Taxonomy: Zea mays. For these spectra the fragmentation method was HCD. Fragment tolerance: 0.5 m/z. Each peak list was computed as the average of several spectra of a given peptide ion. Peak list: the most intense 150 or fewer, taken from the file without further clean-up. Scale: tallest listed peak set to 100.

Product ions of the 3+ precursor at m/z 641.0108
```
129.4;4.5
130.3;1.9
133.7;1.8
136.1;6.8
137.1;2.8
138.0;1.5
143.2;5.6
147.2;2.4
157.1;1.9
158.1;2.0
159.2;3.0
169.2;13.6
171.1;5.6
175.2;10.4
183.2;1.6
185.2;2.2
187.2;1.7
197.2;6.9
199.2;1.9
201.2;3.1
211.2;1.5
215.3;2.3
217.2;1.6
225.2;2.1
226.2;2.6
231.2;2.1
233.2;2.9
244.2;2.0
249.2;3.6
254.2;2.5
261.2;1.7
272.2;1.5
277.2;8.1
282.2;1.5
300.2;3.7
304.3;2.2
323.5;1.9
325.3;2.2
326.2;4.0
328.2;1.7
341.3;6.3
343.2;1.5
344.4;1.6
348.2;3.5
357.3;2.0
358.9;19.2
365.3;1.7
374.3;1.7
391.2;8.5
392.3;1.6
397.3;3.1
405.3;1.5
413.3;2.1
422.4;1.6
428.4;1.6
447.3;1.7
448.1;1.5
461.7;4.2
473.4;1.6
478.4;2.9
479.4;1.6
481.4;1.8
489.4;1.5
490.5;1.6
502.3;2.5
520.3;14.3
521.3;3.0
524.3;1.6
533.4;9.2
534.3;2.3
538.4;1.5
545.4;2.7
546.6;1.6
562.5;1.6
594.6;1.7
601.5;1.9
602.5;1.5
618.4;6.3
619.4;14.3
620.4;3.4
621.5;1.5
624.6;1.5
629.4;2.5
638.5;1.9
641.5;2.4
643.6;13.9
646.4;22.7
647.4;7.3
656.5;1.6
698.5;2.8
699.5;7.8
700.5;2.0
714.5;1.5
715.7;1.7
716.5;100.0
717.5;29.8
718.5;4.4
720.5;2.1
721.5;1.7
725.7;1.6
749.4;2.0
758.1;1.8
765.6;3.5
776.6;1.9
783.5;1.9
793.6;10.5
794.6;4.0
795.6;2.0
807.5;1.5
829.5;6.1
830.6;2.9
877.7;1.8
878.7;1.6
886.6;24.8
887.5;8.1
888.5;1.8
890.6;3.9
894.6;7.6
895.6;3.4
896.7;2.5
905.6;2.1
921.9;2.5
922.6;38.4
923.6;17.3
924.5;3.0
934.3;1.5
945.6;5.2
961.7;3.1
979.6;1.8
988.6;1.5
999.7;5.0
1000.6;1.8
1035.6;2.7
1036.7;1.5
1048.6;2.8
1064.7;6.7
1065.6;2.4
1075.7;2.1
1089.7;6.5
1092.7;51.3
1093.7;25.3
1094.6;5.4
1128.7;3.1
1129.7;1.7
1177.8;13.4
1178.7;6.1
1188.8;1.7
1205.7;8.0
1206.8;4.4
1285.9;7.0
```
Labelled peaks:
- y1, 175.2
- y3, 391.2
- y4, 520.3
- y5, 619.4
- y6, 716.5
- y6^2+, 358.9
- y7, 829.5
- y8, 886.6
- y9, 999.7
- y10, 1128.7
- b4, 533.4
- b5, 646.4
- b6, 793.6
- b7, 922.6
- b8, 1035.6
- b9, 1092.7
- b10, 1205.7
- y1-17, 158.1
- y4-18, 502.3
- a10, 1177.8
- y3 isotope, 392.3
- y4 isotope, 521.3
- b4 isotope, 534.3
- y5 isotope, 620.4
- b5 isotope, 647.4
- y6 isotope, 717.5
- b6 isotope, 794.6
- y7 isotope, 830.6
- y8 isotope, 887.5
- b7 isotope, 923.6
- y9 isotope, 1000.6
- b8 isotope, 1036.7
- b9 isotope, 1093.7
- y10 isotope, 1129.7
- b10 isotope, 1206.8
Candidate: RFTQIFEIGIPVESER (prob. 0.99)
Modifications: none
Theoretical neutral mass: 1920.0105 Da
Matched intensity: 59%
Residues whose order the peaks leave open: R1-Q4, S14-E15